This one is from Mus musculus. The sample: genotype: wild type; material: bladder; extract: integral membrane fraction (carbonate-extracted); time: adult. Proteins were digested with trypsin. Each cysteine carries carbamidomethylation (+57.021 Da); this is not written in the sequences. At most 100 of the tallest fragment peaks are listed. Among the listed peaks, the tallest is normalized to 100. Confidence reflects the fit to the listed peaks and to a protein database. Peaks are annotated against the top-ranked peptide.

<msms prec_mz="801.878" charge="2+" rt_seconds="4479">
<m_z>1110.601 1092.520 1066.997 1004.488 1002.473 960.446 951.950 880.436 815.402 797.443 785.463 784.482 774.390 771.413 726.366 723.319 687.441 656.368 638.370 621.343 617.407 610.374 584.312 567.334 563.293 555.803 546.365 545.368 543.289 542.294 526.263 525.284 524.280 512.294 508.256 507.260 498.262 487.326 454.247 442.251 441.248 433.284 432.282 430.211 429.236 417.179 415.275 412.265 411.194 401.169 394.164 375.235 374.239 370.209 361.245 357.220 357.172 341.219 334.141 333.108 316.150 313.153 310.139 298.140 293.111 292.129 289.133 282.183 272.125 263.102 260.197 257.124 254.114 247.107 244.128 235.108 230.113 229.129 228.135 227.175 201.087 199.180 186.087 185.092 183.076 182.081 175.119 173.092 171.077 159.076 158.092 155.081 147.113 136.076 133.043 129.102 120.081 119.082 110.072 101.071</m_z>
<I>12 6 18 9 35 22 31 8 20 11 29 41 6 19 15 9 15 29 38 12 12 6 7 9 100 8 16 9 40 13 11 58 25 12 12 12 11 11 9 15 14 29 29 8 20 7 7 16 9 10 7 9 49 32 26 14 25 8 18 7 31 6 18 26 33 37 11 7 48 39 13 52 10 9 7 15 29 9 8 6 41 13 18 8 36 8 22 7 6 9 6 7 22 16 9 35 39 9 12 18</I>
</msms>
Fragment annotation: 182.081 -> y1, 310.139 -> y2, 411.194 -> y3, 880.436 -> y8, 263.102 -> b2, 334.141 -> b3, 723.319 -> b6, 1004.488 -> b9, 292.129 -> y2-H2O, 293.111 -> y2-NH3, 394.164 -> y3-NH3, 417.179 -> b4-H2O, 235.108 -> a2, 101.071 -> imm(Q), 120.081 -> imm(F), 133.043 -> imm(C(cam)), 136.076 -> imm(Y)
Peptide: FDATCKPLASTTQY, more likely than not
Precursor neutral mass: 1601.741 Da